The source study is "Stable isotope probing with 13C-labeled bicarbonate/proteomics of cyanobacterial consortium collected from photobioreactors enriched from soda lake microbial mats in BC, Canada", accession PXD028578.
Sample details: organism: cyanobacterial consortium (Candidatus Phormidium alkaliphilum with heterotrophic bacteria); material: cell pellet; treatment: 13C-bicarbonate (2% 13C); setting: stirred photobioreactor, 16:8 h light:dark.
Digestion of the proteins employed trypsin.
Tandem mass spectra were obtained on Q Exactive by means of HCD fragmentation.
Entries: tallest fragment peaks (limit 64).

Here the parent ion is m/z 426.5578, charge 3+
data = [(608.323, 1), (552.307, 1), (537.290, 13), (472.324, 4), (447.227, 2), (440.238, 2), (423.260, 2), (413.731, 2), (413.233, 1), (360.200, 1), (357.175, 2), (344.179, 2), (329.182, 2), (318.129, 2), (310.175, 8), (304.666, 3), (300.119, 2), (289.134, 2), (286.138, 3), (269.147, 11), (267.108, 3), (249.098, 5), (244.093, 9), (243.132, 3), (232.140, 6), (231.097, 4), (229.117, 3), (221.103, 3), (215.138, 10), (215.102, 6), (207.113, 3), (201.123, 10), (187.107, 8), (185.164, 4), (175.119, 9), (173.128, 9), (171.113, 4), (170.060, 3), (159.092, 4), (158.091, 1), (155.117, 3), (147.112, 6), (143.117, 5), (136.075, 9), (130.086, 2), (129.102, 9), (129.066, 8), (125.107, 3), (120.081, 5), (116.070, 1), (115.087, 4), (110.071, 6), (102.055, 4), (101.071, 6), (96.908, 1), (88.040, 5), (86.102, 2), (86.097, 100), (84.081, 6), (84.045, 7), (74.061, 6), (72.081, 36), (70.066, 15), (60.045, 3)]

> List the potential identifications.
AGDLVDVAPGHAR - 99%

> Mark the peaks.
y1 +R	175.12
y4 +GHA	440.24
y5 +P	537.29
y5++	269.15
y6 +A	608.32
y6++	304.67
b2 +AG	129.07
b3 +D	244.09
b4 +L	357.18
y1-NH3	158.09
a2	101.07
a4	329.18
VA-CO internal	143.12
VA internal	171.11
VD-CO internal	187.11
DL-CO internal	201.12
VD internal	215.10
DL internal	229.12
GDL internal	286.14
P immonium	70.07
V immonium	72.08
L/I immonium	86.10
D immonium	88.04
H immonium	110.07